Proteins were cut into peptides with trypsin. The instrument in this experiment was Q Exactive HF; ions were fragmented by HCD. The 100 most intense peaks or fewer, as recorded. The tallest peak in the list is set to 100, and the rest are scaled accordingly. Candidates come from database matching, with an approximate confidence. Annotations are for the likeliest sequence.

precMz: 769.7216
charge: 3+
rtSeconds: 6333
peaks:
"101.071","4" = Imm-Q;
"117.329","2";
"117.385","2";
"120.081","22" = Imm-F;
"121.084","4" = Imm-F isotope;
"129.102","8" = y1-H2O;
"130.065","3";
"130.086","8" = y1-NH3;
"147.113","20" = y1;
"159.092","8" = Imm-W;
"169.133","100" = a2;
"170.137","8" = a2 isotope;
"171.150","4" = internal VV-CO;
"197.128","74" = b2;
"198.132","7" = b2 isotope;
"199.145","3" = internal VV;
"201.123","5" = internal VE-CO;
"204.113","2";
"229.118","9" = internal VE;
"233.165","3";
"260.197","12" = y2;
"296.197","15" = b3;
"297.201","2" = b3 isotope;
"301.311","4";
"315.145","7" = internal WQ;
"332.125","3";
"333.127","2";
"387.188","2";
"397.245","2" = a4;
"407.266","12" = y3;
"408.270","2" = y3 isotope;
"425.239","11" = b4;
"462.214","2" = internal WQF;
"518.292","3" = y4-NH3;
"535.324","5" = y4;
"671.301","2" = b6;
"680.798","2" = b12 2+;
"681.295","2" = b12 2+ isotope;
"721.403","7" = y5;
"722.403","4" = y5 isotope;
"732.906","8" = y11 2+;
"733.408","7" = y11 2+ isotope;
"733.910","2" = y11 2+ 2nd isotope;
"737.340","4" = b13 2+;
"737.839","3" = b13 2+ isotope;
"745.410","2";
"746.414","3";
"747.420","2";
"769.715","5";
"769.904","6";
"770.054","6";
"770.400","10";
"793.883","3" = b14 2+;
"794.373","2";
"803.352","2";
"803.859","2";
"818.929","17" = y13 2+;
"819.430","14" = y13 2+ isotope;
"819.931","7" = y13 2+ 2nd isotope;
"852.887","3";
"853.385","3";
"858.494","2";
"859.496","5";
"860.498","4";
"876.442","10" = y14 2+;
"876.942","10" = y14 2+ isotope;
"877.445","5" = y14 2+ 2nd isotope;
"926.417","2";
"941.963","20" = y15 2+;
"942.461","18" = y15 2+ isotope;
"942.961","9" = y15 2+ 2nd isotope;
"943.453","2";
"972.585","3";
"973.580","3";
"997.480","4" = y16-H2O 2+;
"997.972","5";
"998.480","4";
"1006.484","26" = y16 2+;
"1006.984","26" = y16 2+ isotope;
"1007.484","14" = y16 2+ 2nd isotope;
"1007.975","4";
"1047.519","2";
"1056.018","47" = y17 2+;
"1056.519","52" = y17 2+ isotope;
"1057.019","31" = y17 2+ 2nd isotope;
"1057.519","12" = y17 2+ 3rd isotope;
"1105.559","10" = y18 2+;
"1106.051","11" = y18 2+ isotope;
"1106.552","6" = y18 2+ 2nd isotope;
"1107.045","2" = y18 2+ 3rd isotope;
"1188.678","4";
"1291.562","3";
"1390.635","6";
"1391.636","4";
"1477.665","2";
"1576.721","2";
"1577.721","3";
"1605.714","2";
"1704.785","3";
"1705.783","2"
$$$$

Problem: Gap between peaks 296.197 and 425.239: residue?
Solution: Peak-to-peak difference 129.042; matches glutamate (E), residue mass 129.043.

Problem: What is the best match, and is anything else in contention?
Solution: PVVEMDGDEMTRIIWQFIK (confidence 99%)

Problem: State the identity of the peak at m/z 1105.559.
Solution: The signal at m/z 1105.559 corresponds to y18 2+, namely the last 18 residues (VVEMDGDEMTRIIWQFIK), charge 2+.